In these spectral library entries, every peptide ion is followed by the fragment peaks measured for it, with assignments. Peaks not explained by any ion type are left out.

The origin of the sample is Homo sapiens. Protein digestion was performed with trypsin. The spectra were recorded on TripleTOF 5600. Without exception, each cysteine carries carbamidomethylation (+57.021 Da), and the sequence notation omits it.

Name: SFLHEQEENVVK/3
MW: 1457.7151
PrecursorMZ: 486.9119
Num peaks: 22
86.096 9 imm(L/I)
120.080 11 imm(F)
147.114 10 y1
207.111 98 a2
235.109 22 b2
246.178 9 y2
251.150 25 int LH
380.196 9 int LHE
459.299 7 y4
508.252 6 int LHEQ
547.772 6 y9-NH3 2+
556.266 15 y9 2+
588.328 8 y5
603.813 17 y10-H2O 2+
612.819 100 y10 2+
677.347 9 y11-H2O 2+
686.355 22 y11 2+
717.367 6 y6
827.426 6 y7-H2O
845.436 11 y7
956.450 10 y8-H2O
974.486 27 y8
Reliability: high

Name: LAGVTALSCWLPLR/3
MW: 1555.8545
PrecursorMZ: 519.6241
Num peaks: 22
86.097 17 imm(L/I)
133.042 4 imm(C(cam))
157.133 4 a2
159.089 14 imm(W)
175.118 9 y1
185.125 6 b2
248.071 5 int SC
341.219 4 b4
368.225 10 y3-NH3
385.256 100 y3
442.271 9 b5
495.298 6 b6-H2O
498.342 40 y4
513.295 11 b6
626.387 13 b7
684.421 79 y5
844.445 18 y6
873.442 7 b9
913.458 4 y7-H2O
931.486 32 y7
1059.549 7 b10
1115.588 5 y9
Reliability: high